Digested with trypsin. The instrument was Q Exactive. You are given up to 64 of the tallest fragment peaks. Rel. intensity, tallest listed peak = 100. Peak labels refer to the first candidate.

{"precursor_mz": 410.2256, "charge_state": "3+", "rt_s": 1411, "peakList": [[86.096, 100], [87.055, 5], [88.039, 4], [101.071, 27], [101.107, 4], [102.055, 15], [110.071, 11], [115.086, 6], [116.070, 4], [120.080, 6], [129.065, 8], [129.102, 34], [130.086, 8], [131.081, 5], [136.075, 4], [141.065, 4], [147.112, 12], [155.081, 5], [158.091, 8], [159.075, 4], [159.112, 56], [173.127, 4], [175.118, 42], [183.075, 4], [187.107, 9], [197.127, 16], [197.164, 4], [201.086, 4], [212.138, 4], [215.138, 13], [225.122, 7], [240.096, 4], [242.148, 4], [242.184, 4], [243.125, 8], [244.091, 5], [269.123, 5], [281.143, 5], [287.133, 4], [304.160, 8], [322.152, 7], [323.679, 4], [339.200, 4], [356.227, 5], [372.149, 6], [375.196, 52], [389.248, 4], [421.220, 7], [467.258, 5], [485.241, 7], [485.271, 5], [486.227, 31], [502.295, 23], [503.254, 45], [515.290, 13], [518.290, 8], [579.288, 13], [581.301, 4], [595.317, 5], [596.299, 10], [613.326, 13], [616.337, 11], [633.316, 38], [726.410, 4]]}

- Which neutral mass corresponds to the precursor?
  The calculation (m/z − 1.00728) × 3 returns 1227.655 Da.

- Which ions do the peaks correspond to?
  86.096  imm(L/I)
87.055  imm(N)
101.071  imm(Q)
101.107  imm(K)
129.102  y1-H2O
130.086  y1-NH3
131.081  y2 2+
147.112  y1
225.122  b2-NH3
242.148  b2
485.271  y4-NH3
502.295  y4
595.317  b6-H2O
596.299  b6-NH3
613.326  b6
616.337  y5

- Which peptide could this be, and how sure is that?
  {"LQNLGSNLQNK": "good, 95%"}

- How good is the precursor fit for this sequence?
  The error is -1.8 ppm, given a calculated m/z of 410.2263.

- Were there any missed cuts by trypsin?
  The peptide contains none.